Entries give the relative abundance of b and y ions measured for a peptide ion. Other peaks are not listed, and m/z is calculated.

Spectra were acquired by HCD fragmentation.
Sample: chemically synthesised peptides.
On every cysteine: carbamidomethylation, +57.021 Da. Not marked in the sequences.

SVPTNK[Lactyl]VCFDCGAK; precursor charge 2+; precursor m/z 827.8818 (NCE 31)
```text
147.113; 100 y1
187.108; 48 b2
218.150; 43 y2
275.171; 68 y3
284.160; 54 b3
435.202; 4 y4
499.251; 19 b5
635.781; 5 y10 2+
697.297; 17 y6
699.367; 14 b6
754.829; 6 b13 2+
798.436; 21 b7
1220.562; 29 b10
1270.555; 37 y10
```

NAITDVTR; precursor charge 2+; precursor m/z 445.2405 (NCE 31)
```text
175.119; 13 y1
186.087; 51 b2
276.167; 3 y2
296.158; 3 y5 2+
299.171; 24 b3
352.701; 1 y6 2+
375.235; 20 y3
400.219; 1 b4
490.262; 17 y4
515.246; 1 b5
591.310; 100 y5
614.314; 1 b6
704.394; 66 y6
```

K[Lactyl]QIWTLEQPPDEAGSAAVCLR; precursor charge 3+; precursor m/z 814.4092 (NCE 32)
```text
175.119; 91 y1
288.203; 19 y2
329.182; 100 b2
388.708; 39 y7 2+
442.266; 78 b3
550.293; 5 b8 2+
598.819; 3 b9 2+
628.345; 18 b4
729.393; 21 b5
833.430; 20 y8
842.477; 31 b6
856.917; 22 y16 2+
947.963; 3 b17 2+
971.520; 29 b7
1099.578; 31 b8
1196.631; 4 b9
```

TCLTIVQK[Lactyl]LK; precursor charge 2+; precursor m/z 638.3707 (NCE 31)
```text
147.113; 60 y1
260.197; 22 y2
460.313; 27 y3
476.217; 8 b4
588.372; 29 y4
589.301; 9 b5
687.440; 78 y5
800.524; 47 y6
901.572; 86 y7
1014.656; 100 y8
1016.544; 1 b8
```

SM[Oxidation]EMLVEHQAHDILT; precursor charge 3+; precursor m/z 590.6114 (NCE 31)
```text
120.066; 70 y1
233.150; 45 y2
235.075; 83 b2
335.182; 1 y6 2+
346.234; 2 y3
364.117; 44 b3
467.741; 3 y8 2+
495.158; 15 b4
581.796; 6 y10 2+
586.757; 36 b10 2+
598.320; 3 y5
608.242; 14 b5
655.287; 16 b11 2+
669.357; 4 y6
707.310; 2 b6
712.800; 100 b12 2+
768.380; 9 y13 2+
769.342; 14 b13 2+
797.415; 1 y7
825.884; 5 b14 2+
836.353; 2 b7
973.412; 1 b8
1063.517; 5 y9
1101.470; 1 b9
1162.585; 2 y10
1172.507; 9 b10
1275.669; 1 y11
1309.566; 1 b11
1424.593; 2 b12
```

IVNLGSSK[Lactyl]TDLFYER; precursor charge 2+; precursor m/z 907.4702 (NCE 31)
```text
175.119; 73 y1
213.160; 54 b2
304.162; 21 y2
327.203; 100 b3
440.287; 6 b4
467.225; 59 y3
472.230; 8 y7 2+
497.308; 5 b5
572.288; 6 y8 2+
584.340; 2 b6
614.293; 31 y4
615.804; 2 y9 2+
674.361; 6 b12 2+
727.377; 43 y5
801.394; 9 y13 2+
842.404; 15 y6
943.452; 30 y7
972.536; 1 b9
1143.568; 35 y8
1230.600; 22 y9
1317.632; 33 y10
1347.715; 5 b12
1374.654; 78 y11
1487.738; 32 y12
1601.781; 17 y13
1700.849; 1 y14
```

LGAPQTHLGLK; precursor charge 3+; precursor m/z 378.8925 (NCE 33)
```text
147.113; 66 y1
171.113; 81 b2
242.150; 6 b3
260.197; 17 y2
284.184; 2 y5 2+
317.218; 51 y3
339.203; 2 b4
398.737; 4 y7 2+
430.302; 58 y4
447.264; 85 y8 2+
567.361; 36 y5
668.409; 100 y6
705.368; 5 b7
796.468; 69 y7
893.520; 33 y8
```

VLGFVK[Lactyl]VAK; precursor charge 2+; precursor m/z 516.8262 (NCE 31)
```text
147.113; 8 y1
213.160; 24 b2
218.150; 6 y2
270.181; 7 b3
317.218; 10 y3
382.239; 3 y6 2+
410.750; 1 y7 2+
417.250; 4 b4
467.292; 1 y8 2+
616.403; 12 y5
716.434; 2 b6
763.471; 5 y6
820.493; 100 y7
886.540; 1 b8
933.577; 18 y8
```

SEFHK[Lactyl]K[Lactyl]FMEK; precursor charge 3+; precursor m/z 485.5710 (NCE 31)
```text
147.113; 93 y1
217.082; 57 b2
276.155; 37 y2
277.636; 1 y4 2+
351.166; 3 b5 2+
364.150; 1 b3
377.694; 2 y5 2+
407.196; 28 y3
451.224; 1 b6 2+
477.752; 17 y6 2+
501.209; 1 b4
524.759; 2 b7 2+
546.281; 54 y7 2+
554.264; 23 y4
619.816; 100 y8 2+
654.800; 1 b9 2+
684.337; 16 y9 2+
701.325; 3 b5
754.380; 10 y5
901.441; 1 b6
954.496; 37 y6
1048.510; 2 b7
1091.555; 3 y7
```

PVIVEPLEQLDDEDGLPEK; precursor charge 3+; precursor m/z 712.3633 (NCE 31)
```text
147.113; 18 y1
197.128; 29 b2
272.160; 2 y5 2+
276.155; 6 y2
310.213; 25 b3
373.208; 100 y3
409.281; 20 b4
486.292; 3 y4
538.324; 60 b5
543.314; 17 y5
635.376; 16 b6
658.341; 13 y6
748.460; 22 b7
787.383; 9 y7
799.383; 1 y14 2+
863.905; 1 y15 2+
877.503; 12 b8
902.410; 14 y8
1005.562; 10 b9
1017.437; 40 y9
1118.646; 1 b10
1130.521; 24 y10
1233.672; 1 b11
1258.580; 5 y11
1348.699; 1 b12
1387.622; 2 y12
1592.769; 1 b14
1649.791; 1 b15
```

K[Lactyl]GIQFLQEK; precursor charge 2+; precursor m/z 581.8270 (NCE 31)
```text
147.113; 42 y1
258.145; 100 b2
259.153; 14 y4 2+
276.155; 32 y2
371.229; 85 b3
380.224; 2 b6 2+
396.716; 1 y6 2+
404.214; 22 y3
444.253; 1 b7 2+
453.258; 1 y7 2+
499.287; 18 b4
508.774; 1 b8 2+
517.298; 50 y4
646.356; 5 b5
664.366; 49 y5
759.440; 8 b6
792.425; 33 y6
887.499; 5 b7
905.509; 30 y7
962.531; 87 y8
```

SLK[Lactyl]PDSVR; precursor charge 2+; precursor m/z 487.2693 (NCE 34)
```text
175.119; 14 y1
201.123; 9 b2
287.153; 2 y5 2+
361.219; 22 y3
387.211; 12 y6 2+
401.239; 15 b3
476.246; 4 y4
573.299; 100 y5
773.415; 25 y6
```

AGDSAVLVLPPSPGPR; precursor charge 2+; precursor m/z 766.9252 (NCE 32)
```text
129.066; 8 b2
175.119; 12 y1
244.093; 36 b3
331.125; 3 b4
402.162; 13 b5
426.246; 9 y4
501.230; 20 b6
610.331; 5 y6
614.314; 14 b7
707.383; 100 y7
713.383; 14 b8
731.407; 2 y15 2+
820.468; 34 y8
826.467; 2 b9
1032.620; 23 y10
1131.688; 4 y11
1202.726; 2 y12
1289.758; 1 y13
```

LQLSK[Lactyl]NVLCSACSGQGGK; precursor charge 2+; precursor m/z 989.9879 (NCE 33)
```text
147.113; 6 y1
204.134; 4 y2
242.150; 100 b2
261.156; 25 y3
355.234; 15 b3
389.214; 8 y4
442.266; 8 b4
446.236; 20 y5
533.268; 34 y6
756.425; 10 b6
855.493; 11 b7
1337.594; 25 y13
```